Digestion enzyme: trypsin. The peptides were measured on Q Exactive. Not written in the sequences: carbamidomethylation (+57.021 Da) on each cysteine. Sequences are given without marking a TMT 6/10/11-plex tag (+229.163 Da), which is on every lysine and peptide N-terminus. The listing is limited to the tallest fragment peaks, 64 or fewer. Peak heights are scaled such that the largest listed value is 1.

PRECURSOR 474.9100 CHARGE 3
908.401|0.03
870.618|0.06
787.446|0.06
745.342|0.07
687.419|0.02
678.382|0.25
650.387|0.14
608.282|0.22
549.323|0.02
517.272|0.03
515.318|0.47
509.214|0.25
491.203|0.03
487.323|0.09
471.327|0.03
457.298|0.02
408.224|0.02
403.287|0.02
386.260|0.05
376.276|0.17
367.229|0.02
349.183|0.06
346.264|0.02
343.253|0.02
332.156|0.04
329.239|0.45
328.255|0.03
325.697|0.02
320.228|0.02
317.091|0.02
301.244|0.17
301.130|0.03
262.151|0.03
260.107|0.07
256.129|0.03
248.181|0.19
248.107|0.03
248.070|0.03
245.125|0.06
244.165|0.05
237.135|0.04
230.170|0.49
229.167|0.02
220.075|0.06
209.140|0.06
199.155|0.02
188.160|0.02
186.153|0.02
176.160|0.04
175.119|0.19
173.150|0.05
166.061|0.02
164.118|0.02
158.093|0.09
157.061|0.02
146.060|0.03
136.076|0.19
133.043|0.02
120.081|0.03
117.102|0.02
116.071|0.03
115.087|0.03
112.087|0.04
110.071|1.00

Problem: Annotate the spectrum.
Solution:
| m/z | ion |
|---|---|
| 175.119 | y1+ |
| 262.151 | y2+ |
| 349.183 | y3+ |
| 509.214 | y4+ |
| 608.282 | y5+ |
| 745.342 | y6+ |
| 908.401 | y7+ |
| 329.239 | b1+ |
| 515.318 | b2+ |
| 678.382 | b3+ |
| 408.224 | b4++ |
| 158.093 | y1-NH3+ |
| 245.125 | y2-NH3+ |
| 332.156 | y3-NH3+ |
| 491.203 | y4-H2O+ |
| 301.244 | a1+ |
| 487.323 | a2+ |
| 650.387 | a3+ |
| 209.140 | internal-HV-CO |
| 220.075 | internal-CS-CO |
| 237.135 | internal-HV |
| 248.070 | internal-CS |
| 260.107 | internal-VC |
| 301.130 | internal-YH |
| 110.071 | H immonium |
| 112.087 | R-NH3 immonium |
| 133.043 | C(cam) immonium |
| 136.076 | Y immonium |
| 230.170 | intact tag |

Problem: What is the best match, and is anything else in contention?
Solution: VWYHVCSSR
Est. probability: 99%